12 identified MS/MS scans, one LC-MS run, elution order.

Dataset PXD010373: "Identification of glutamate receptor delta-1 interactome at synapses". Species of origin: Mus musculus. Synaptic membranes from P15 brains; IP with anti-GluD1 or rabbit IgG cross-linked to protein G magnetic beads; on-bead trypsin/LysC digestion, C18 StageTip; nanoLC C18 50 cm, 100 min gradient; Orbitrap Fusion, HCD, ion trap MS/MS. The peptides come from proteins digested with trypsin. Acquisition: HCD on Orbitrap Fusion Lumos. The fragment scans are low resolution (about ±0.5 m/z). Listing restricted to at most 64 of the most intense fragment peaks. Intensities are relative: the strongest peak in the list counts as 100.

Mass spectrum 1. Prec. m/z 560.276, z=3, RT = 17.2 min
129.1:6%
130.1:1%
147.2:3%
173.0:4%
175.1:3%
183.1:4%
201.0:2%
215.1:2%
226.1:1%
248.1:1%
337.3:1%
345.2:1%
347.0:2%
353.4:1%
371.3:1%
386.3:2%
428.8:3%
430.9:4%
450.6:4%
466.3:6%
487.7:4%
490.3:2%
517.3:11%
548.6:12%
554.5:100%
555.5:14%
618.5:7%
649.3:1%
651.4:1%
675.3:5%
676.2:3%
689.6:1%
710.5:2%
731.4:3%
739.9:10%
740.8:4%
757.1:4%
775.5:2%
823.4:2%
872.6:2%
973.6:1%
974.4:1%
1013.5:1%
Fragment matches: y1 +R = 175.1, y3 +YQ = 466.3, y5 +ED = 710.5, y6 +L = 823.4, y7²⁺ +R = 490.3, y9²⁺ +KQ = 618.5, y10²⁺ +N = 675.3, y11²⁺ +E = 739.9, y12²⁺ +A = 775.5, y12³⁺ = 517.3, b2 +EA = 201.0, b7²⁺ = 428.8, b2-H2O = 183.1, a2 = 173.0
Candidates:
* EAENKQRLEDYQR (secure, 99%)
Formula: C69H111N23O26 | Matched intensity: 26% | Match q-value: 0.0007 | Species: Mus musculus | Order taken from the database: K5-Q6, E9-D10, Y11-Q12

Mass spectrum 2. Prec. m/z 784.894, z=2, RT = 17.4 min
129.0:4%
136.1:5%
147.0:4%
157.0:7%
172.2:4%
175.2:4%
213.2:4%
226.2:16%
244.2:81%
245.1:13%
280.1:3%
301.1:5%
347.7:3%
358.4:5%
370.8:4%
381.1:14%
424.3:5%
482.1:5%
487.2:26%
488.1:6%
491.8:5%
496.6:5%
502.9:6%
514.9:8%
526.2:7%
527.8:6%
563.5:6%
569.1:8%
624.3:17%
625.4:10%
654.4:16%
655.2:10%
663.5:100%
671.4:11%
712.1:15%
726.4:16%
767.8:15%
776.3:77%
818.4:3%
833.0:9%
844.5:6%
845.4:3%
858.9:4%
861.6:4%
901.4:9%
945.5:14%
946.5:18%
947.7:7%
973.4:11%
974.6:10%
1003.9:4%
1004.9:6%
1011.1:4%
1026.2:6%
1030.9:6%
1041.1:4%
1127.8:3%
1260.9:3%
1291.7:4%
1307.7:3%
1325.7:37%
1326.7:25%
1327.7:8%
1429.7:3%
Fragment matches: y1 +K = 147.0, y6 = 624.3, y12 = 1325.7, b8 = 945.5, b13²⁺ = 712.1, y9-NH3 = 946.5, y2-H2O or b2-H2O = 226.2, y2 or b2 = 244.2, y12-H2O²⁺ or b12-H2O²⁺ = 654.4, y12²⁺ or b12²⁺ = 663.5, precursor-H2O²⁺ = 776.3, y12 M+1 = 1326.7
Candidates:
* RSQSFTHTPPADPK (probable, 90%)
Formula: C68H105N21O22 | Matched intensity: 54% | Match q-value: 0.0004 | Species: Mus musculus | Order taken from the database: R1-S2, Q3-T8, P9-P13

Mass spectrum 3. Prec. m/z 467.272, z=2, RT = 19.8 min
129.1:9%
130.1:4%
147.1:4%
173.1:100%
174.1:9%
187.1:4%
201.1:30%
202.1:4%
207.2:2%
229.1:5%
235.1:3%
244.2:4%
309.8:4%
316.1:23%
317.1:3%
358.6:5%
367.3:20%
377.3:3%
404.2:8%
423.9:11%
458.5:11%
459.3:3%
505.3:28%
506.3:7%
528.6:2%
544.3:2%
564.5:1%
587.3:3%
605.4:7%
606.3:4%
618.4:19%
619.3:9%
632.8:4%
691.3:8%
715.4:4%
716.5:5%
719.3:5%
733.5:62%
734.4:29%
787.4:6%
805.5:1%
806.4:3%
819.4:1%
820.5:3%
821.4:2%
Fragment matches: y1 +K = 147.1, y3 +TR = 404.2, y4 +T = 505.3, y5 +L = 618.4, y5²⁺ = 309.8, y6 +D = 733.5, y6²⁺ = 367.3, y7²⁺ +L = 423.9, b2 +SL = 201.1, b3 +D = 316.1, b7 = 787.4, y1-H2O = 129.1, y6-H2O = 715.4, a2 = 173.1, precursor-H2O²⁺ = 458.5, y4 M+1 = 506.3, y5 M+1 = 619.3, y6 M+1 = 734.4
Candidates:
* SLDLTTRK (secure, 99%)
Formula: C39H72N12O14 | Matched intensity: 79% | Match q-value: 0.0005 | Species: Mus musculus | Order taken from the database: T6-R7

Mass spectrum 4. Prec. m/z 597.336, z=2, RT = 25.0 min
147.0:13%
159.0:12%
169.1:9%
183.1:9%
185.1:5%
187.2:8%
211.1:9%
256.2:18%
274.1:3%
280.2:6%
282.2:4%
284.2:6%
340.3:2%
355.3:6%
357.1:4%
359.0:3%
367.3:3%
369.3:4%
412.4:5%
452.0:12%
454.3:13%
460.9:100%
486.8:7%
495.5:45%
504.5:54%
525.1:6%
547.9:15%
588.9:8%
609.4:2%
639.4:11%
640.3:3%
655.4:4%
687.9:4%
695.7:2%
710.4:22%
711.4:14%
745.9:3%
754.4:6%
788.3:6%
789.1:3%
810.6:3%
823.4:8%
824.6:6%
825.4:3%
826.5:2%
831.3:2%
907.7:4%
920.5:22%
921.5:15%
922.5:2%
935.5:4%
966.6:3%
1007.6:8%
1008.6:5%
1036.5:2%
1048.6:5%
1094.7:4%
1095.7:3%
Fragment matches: y1 +K = 147.0, y2 +H = 284.2, y3 +A = 355.3, y6 +NGL = 639.4, y7 +A = 710.4, y8 +I = 823.4, y8²⁺ = 412.4, y9 +P = 920.5, y9²⁺ = 460.9, y10 +S = 1007.6, y10²⁺ = 504.5, y11 +S = 1094.7, y11²⁺ = 547.9, b2 +VS = 187.2, b3 +S = 274.1, y10-H2O²⁺ = 495.5, b2-H2O = 169.1, b3-H2O = 256.2, a2 = 159.0, y6 M+1 = 640.3, y9 M+1 = 921.5, y10 M+1 = 1008.6, y11 M+1 = 1095.7
Candidates:
* VSSPIANGLAHK (secure, 99%)
Formula: C52H88N16O16 | Matched intensity: 70% | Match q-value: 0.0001 | Species: Mus musculus | Order taken from the database: N7-L9

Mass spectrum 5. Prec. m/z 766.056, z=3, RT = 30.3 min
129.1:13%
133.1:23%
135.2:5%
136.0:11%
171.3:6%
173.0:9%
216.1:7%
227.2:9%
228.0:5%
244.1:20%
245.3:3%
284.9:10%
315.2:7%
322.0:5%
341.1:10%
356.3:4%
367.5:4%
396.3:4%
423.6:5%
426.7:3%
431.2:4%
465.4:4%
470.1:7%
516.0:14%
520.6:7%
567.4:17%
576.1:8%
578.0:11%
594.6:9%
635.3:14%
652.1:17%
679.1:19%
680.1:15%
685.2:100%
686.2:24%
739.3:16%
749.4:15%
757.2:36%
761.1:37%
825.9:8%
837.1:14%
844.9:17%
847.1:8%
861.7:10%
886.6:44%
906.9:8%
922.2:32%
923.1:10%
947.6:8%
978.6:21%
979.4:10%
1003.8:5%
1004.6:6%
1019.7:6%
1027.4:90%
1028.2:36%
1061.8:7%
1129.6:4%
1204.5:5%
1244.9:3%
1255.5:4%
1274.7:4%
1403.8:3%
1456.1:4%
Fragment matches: y4 = 431.2, y5²⁺ +H = 284.9, y13²⁺ = 652.1, y16²⁺ +DRV = 837.1, y17²⁺ +V = 886.6, y18²⁺ +A = 922.2, y19²⁺ +L = 978.6, y20²⁺ +P = 1027.4, y20³⁺ = 685.2, b2 +DQ = 244.1, b3 +P = 341.1, b7 = 739.3, b21²⁺ = 1061.8, b2-NH3 = 227.2
Candidates:
* DQPLAVDRVPGPSNGPQHAQGR (probable, 90%)
Formula: C96H154N34O32 | Matched intensity: 43% | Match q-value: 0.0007 | Order taken from the database: D1-Q2, R8-V9, P10-Q17, A19-G21

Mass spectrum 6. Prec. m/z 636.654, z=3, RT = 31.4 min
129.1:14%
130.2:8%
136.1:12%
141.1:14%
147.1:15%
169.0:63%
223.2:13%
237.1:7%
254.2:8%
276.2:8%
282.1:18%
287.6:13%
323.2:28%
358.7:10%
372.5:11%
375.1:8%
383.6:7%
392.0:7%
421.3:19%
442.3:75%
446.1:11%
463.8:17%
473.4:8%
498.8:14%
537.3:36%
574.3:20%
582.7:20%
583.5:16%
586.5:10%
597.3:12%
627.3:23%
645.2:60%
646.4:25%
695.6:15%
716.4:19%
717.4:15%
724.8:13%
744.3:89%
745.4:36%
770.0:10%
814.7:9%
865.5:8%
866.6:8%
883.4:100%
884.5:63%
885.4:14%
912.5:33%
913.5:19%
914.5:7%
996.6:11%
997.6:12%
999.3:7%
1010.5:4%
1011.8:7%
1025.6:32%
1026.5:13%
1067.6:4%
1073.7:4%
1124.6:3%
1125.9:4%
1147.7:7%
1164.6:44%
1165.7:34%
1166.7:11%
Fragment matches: y1 +K = 147.1, y8 = 883.4, y8²⁺ = 442.3, y9 +I = 996.6, y9²⁺ = 498.8, y10 +A = 1067.6, y11 +P = 1164.6, y11²⁺ = 582.7, b4 = 446.1, b5 +Q = 574.3, b5²⁺ = 287.6, b6 +A = 645.2, b6²⁺ = 323.2, b7 +V = 744.3, b8²⁺ +P = 421.3, b9 +A = 912.5, b10 +I = 1025.6, y8-H2O = 865.5, b6-H2O = 627.3, a7 = 716.4, a1 or y1-H2O = 129.1, imm Y = 136.1, b6 M+1 = 646.4, b7 M+1 = 745.4, y8 M+1 = 884.5, b9 M+1 = 913.5, b10 M+1 = 1026.5, y11 M+1 = 1165.7
Candidates:
* RSSDQAVPAIPTSNSYSK (probable, 90%)
Formula: C80H130N24O30 | Matched intensity: 66% | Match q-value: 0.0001 | Species: Mus musculus | Order taken from the database: R1-D4, P11-S17

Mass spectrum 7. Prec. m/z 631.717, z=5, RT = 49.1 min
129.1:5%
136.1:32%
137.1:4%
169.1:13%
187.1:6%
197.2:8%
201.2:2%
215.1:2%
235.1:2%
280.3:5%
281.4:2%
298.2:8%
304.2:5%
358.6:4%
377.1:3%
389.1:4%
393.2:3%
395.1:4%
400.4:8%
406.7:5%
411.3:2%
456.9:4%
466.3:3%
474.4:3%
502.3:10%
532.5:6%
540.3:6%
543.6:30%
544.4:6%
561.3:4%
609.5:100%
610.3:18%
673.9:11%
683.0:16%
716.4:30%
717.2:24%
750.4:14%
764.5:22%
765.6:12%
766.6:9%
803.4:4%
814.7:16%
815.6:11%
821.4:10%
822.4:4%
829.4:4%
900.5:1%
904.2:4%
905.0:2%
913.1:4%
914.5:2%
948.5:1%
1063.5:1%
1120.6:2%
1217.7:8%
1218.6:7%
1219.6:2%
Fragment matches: y2 +ER = 304.2, y6 = 716.4, y7 +L = 829.4, y9²⁺ +PH = 532.5, y10 +G = 1120.6, y11 +P = 1217.7, y11²⁺ = 609.5, y15²⁺ = 814.7, y15³⁺ = 543.6, b3 +EQH = 395.1, b4 +A = 466.3, b8 = 821.4, b8²⁺ = 411.3, b14²⁺ = 683.0, b15²⁺ +Y = 764.5, b18²⁺ +PVT = 913.1, y4-H2O = 502.3, b3-H2O = 377.1, b8-H2O = 803.4, b18-H2O²⁺ = 904.2, imm Y = 136.1, b8 M+1 = 822.4, y11 M+1 = 1218.6
Candidates:
* EQHANGALKEGDGGYPVTIPGPHLPVSEER (probable, 90%)
Formula: C137H212N40O46 | Matched intensity: 61% | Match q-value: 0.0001 | Species: Mus musculus | Order taken from the database: E1-H3, N5-L8, K9-G14, P16-T18, P22-H23, P25-E28, E29-R30

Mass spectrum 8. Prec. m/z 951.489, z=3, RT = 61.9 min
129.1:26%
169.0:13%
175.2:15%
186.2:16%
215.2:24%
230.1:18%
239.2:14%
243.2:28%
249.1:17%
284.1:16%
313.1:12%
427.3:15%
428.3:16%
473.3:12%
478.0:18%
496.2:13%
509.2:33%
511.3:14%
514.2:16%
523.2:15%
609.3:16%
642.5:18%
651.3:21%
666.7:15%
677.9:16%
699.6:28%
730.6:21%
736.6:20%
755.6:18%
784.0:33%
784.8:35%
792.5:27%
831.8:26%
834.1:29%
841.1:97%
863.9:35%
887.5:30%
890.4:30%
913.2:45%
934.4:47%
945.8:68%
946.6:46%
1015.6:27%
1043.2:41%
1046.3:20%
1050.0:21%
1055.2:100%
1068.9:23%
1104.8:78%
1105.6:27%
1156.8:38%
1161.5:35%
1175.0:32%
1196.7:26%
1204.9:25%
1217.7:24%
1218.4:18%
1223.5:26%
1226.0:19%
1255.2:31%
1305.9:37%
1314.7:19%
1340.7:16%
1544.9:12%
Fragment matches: y9²⁺ = 473.3, y15²⁺ = 792.5, y16²⁺ +P = 841.1, y17²⁺ +W = 934.4, y19²⁺ +NQ = 1055.2, y20²⁺ +V = 1104.8, y21²⁺ +L = 1161.5, y22²⁺ +S = 1204.9, y23²⁺ +T = 1255.2, y24²⁺ +T = 1305.9, b2 +EL = 243.2, y1-H2O = 129.1, b4-H2O = 427.3, b5-H2O = 514.2, a2 = 215.2
Candidates:
* ELTTSLVNQWPSLSTLHRPEGASNSK (probable, 90%)
Formula: C123H198N36O42 | Matched intensity: 34% | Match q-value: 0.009 | Species: Mus musculus | Order taken from the database: E1-L2, N8-Q9, S12-H17, R18-K26

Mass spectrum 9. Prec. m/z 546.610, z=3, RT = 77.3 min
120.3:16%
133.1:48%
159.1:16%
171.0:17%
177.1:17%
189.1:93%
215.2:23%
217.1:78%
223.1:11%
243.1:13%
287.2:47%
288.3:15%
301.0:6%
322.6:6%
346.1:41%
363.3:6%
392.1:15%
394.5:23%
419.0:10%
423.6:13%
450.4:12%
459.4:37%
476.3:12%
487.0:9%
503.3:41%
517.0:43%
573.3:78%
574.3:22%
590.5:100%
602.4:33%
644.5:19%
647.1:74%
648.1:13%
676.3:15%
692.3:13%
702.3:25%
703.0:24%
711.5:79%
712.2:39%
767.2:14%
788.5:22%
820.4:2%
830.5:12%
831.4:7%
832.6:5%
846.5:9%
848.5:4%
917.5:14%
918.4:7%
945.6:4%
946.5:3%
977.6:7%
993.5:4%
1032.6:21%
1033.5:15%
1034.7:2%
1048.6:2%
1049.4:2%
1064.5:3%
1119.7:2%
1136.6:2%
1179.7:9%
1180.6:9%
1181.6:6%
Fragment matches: y2 +LR = 288.3, y4 +SK = 503.3, y5 +V = 602.4, y6 +W = 788.5, y7 +E = 917.5, y7²⁺ = 459.4, y8 +D = 1032.6, y8²⁺ = 517.0, y9 +F = 1179.7, y9²⁺ = 590.5, y10²⁺ +L = 647.1, y11²⁺ +E = 711.5, b2 +SE = 217.1, b3 +E = 346.1, b11²⁺ = 676.3, y7-H2O²⁺ = 450.4, a2 = 189.1, imm W = 159.1, y7 M+1 = 918.4, y8 M+1 = 1033.5, y9 M+1 = 1180.6
Candidates:
* SEELFDEWVSKLR (secure, 99%)
Formula: C74H112N18O24 | Matched intensity: 56% | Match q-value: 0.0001 | Order taken from the database: S1-E2, S10-K11, L12-R13

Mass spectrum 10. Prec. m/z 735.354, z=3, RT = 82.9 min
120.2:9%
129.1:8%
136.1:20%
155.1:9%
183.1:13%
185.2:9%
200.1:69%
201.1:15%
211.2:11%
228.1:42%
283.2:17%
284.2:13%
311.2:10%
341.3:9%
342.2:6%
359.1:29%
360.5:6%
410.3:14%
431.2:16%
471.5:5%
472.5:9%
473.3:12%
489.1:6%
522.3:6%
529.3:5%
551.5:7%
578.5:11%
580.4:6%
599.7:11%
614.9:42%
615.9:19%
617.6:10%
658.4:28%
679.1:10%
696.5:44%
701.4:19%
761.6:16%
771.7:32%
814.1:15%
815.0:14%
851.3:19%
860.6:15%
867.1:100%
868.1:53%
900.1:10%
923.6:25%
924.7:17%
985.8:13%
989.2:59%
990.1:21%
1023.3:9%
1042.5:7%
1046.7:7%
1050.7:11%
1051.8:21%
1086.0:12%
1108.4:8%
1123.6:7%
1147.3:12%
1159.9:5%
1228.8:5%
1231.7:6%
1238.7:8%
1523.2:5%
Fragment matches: y3 +QRK = 431.2, y8 = 1123.6, y9 +D = 1238.7, y11²⁺ +FH = 761.6, y13²⁺ +PI = 867.1, y13³⁺ = 578.5, y14²⁺ +I = 923.6, y15²⁺ +M = 989.2, b2 +NI = 228.1, b3 +M = 359.1, y1-H2O = 129.1, b2-NH3 = 211.2, b3-H2O = 341.3, b13-H2O²⁺ = 814.1, a2 = 200.1, imm F = 120.2
Candidates:
* NIMIPIFHDMMDWEQRK (probable, 90%)
Formula: C98H150N26O26S3 | Matched intensity: 39% | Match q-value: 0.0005 | Species: Mus musculus | Order taken from the database: N1-I2, P5-I6, F7-H8, M10-E14, Q15-K17

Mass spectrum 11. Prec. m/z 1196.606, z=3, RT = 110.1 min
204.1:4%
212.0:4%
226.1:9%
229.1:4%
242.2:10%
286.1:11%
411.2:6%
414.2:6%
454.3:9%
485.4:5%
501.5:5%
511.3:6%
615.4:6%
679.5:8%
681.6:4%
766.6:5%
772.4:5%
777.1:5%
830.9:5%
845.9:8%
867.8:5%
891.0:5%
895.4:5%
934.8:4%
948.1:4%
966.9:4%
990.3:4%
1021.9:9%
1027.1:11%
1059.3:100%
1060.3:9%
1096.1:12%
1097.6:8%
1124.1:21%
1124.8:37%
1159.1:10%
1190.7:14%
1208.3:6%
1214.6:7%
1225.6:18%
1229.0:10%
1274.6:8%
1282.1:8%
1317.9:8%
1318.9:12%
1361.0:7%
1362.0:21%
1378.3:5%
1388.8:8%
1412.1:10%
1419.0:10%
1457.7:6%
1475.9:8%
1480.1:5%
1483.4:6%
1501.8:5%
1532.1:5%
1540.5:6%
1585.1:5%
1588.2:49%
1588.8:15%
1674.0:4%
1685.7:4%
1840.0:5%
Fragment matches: y4 = 501.5, y13 = 1585.1, y20²⁺ = 1225.6, y21²⁺ +L = 1282.1, y22²⁺ +A = 1317.9, y24²⁺ +DS = 1419.0, y27²⁺ +PQL = 1588.2, b3 +GDL = 286.1, b4 +Q = 414.2, b5 +P = 511.3, b26²⁺ = 1480.1, b19²⁺ or y27³⁺ = 1059.3, precursor-H2O³⁺ = 1190.7
Candidates:
* GDLQPQLDSALQDVNDMYLLLEETEKQAVRR (probable, 90%)
Formula: C153H251N43O54S | Matched intensity: 38% | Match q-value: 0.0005 | Species: Mus musculus | Order taken from the database: G1-L3, Q6-L7, D8-S9, Q12-Y18, L19-K26, A28-R31

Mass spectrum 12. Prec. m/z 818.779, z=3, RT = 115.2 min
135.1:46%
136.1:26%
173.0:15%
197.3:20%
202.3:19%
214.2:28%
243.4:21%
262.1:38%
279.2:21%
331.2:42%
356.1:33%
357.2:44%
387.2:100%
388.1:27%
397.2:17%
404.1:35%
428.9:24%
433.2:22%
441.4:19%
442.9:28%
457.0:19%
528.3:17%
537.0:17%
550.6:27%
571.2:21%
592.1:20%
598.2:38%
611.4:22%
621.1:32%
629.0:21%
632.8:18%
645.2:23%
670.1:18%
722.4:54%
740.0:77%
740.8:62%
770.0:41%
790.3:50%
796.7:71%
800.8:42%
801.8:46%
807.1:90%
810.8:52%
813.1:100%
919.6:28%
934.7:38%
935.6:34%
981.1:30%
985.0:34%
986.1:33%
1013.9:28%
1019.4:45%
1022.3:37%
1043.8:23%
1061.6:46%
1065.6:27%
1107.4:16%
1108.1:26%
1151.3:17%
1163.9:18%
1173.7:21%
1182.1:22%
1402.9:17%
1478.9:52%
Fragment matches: y2 +SR = 262.1, y10²⁺ = 598.2, y12 +PW = 1478.9, y12²⁺ = 740.0, y13²⁺ +L = 796.7, y15²⁺ +YL = 934.7, y16²⁺ +T = 985.0, y18²⁺ +ML = 1107.4, y19²⁺ +I = 1163.9, y5-H2O = 571.2, y9-NH3 = 1065.6, b16-H2O²⁺ = 981.1, a2 = 214.2
Candidates:
* QIMLTYLLPWLHNIELVDSR (probable, 90%)
Formula: C114H180N28O30S | Matched intensity: 22% | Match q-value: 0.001 | Species: Mus musculus | Order taken from the database: M3-L4, Y6-L7, P9-W10, L11-D18, S19-R20